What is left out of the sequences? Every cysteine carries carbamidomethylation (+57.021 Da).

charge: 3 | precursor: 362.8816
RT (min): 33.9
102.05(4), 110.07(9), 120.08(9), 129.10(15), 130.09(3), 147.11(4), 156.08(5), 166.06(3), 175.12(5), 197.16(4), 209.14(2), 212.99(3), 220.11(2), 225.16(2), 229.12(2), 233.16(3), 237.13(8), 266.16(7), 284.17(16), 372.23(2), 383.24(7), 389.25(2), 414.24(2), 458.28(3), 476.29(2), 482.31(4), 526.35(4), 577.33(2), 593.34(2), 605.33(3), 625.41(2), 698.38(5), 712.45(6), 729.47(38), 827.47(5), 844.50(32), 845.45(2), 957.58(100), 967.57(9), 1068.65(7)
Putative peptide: KLFSEVVHK - 99%
Mods: none
Monoisotopic mass: 1085.6233 Da
Bond coverage: 7 of 8
Species: Homo sapiens
Residues the ladder does not order: K1-L2
Peaks accounted for:
102.05(4) [immonium E], 110.07(9) [immonium H], 120.08(9) [immonium F], 129.10(15) [y1-H2O], 130.09(3) [y1-NH3], 147.11(4) [y1], 156.08(5) [?], 166.06(3) [?], 175.12(5) [?], 197.16(4) [?], 209.14(2) [?], 212.99(3) [?], 220.11(2) [?], 225.16(2) [b2-NH3], 229.12(2) [?], 233.16(3) [?], 237.13(8) [?], 266.16(7) [y2-H2O], 284.17(16) [y2], 372.23(2) [b3-NH3], 383.24(7) [y3], 389.25(2) [b3], 414.24(2) [?], 458.28(3) [b4-H2O], 476.29(2) [b4], 482.31(4) [y4], 526.35(4) [?], 577.33(2) [a5], 593.34(2) [y5-H2O], 605.33(3) [b5], 625.41(2) [?], 698.38(5) [y6], 712.45(6) [?], 729.47(38) [?], 827.47(5) [?], 844.50(32) [?], 845.45(2) [y7], 957.58(100) [?], 967.57(9) [?], 1068.65(7) [?]

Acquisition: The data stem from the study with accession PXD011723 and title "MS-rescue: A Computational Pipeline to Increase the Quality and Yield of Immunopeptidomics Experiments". This one is from Homo sapiens. Detergent lysis, W6/32 anti-HLA class I immunoprecipitation, acid elution, reversed-phase prefractionation pooled into two fractions (odd/even), nano-UPLC-MS/MS on Orbitrap Fusion Lumos, unspecific cleavage, label-free. Was there a digestion step? No, the peptides were measured without protease treatment. The measurements were made on Orbitrap Fusion Lumos.